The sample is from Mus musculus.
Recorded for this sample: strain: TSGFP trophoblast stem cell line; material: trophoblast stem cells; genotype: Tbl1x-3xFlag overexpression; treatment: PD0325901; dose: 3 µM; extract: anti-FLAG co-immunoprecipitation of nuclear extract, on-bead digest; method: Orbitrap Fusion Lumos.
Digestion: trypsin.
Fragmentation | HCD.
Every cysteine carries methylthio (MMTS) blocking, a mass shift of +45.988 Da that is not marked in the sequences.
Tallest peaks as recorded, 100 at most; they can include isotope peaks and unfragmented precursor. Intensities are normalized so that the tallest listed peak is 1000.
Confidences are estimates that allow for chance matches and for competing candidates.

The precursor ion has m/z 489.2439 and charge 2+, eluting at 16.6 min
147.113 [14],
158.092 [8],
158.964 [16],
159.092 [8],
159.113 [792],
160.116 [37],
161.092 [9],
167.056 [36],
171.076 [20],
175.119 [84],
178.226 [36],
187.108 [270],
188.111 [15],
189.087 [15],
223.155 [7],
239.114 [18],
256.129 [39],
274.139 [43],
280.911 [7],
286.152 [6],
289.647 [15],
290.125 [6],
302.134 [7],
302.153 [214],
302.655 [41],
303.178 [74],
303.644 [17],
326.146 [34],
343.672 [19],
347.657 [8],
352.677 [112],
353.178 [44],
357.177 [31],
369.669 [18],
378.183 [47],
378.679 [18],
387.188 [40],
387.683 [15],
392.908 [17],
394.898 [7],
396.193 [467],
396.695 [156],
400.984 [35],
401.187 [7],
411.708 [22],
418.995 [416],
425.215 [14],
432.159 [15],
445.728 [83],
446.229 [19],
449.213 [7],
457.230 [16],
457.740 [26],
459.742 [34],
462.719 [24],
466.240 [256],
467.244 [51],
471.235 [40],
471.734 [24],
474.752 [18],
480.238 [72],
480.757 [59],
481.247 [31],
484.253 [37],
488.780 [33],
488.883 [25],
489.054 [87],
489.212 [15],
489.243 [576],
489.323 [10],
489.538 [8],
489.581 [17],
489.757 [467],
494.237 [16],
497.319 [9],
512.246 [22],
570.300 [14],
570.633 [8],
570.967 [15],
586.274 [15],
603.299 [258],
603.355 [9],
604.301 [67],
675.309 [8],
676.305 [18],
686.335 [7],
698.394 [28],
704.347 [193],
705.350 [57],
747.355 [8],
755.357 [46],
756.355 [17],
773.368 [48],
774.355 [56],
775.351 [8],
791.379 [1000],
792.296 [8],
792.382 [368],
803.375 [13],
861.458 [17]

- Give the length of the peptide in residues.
  It has 8 residues.

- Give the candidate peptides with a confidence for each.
  SVSTHYQR
Confidence: 0.99

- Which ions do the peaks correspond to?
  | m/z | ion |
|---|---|
| 175.119 | y1 |
| 303.178 | y2 |
| 466.240 | y3 |
| 603.299 | y4 |
| 302.153 | y4²⁺ |
| 704.347 | y5 |
| 352.677 | y5²⁺ |
| 791.379 | y6 |
| 396.193 | y6²⁺ |
| 445.728 | y7²⁺ |
| 187.108 | b2 |
| 274.139 | b3 |
| 512.246 | b5 |
| 675.309 | b6 |
| 803.375 | b7 |
| 158.092 | y1-NH3 |
| 286.152 | y2-NH3 |
| 449.213 | y3-NH3 |
| 586.274 | y4-NH3 |
| 686.335 | y5-H2O |
| 343.672 | y5-H2O²⁺ |
| 773.368 | y6-H2O |
| 774.355 | y6-NH3 |
| 387.188 | y6-H2O²⁺ |
| 387.683 | y6-NH3²⁺ |
| 256.129 | b3-H2O |
| 357.177 | b4-H2O |
| 494.237 | b5-H2O |
| 159.113 | a2 |
| 484.253 | a5 |
| 480.238 | prec-H2O²⁺ |
| 489.243 | prec²⁺ |
| 161.092 | internal-ST-CO |
| 171.076 | internal-ST-H2O |
| 189.087 | internal-ST |
| 239.114 | internal-TH |
| 326.146 | internal-STH |
| 425.215 | internal-VSTH |
| 489.212 | internal-STHY |
| 160.116 | a2 M+1 |
| 188.111 | b2 M+1 |
| 302.655 | y4²⁺ M+1 |
| 353.178 | y5²⁺ M+1 |
| 396.695 | y6²⁺ M+1 |
| 446.229 | y7²⁺ M+1 |
| 467.244 | y3 M+1 |
| 604.301 | y4 M+1 |
| 705.350 | y5 M+1 |
| 792.382 | y6 M+1 |

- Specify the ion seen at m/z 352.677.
  m/z 352.677 corresponds to y5²⁺, i.e. the last 5 residues (THYQR), charge 2+.

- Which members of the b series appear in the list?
  b2, b3, b5, b6 and b7.

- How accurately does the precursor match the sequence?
  A theoretical m/z of 489.2436 puts the error at +0.6 ppm.

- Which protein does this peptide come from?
  Zinc finger protein 462 (Znf462, B1AWL2), residues 849 to 856.